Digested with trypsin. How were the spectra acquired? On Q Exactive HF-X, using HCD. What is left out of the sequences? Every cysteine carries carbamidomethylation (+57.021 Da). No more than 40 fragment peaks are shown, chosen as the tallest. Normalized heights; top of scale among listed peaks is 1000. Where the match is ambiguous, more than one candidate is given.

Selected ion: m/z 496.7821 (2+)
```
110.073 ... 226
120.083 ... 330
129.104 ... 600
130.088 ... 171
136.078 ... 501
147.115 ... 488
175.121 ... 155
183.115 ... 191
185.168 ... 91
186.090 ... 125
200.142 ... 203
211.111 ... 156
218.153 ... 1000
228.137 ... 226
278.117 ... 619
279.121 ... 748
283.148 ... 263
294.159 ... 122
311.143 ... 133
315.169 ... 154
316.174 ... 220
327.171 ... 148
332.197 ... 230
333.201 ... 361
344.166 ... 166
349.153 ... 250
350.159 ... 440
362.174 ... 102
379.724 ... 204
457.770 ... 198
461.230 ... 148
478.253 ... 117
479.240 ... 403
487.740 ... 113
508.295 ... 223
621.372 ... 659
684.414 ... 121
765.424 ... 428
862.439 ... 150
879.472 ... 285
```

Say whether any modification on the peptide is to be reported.
Negative.

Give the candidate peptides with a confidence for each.
LNGSPTYIK
Probability: 99%

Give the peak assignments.
621.372 y(5), 129.104 y(1)-H2O, 136.078 imm(Y), 147.115 y(1), 765.424 y(7), 879.472 y(8), 228.137 b(2), 200.142 a(2), 130.088 y(1)-NH3, 344.166 PTY-H2O internal, 211.111 b(2)-NH3, 862.439 y(8)-NH3, 362.174 PTY internal

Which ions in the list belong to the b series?
b2.

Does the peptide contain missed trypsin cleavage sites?
Missed sites: 0.

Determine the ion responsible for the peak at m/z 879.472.
At m/z 879.472: y(8), corresponding to the last 8 residues (NGSPTYIK), charge 1+.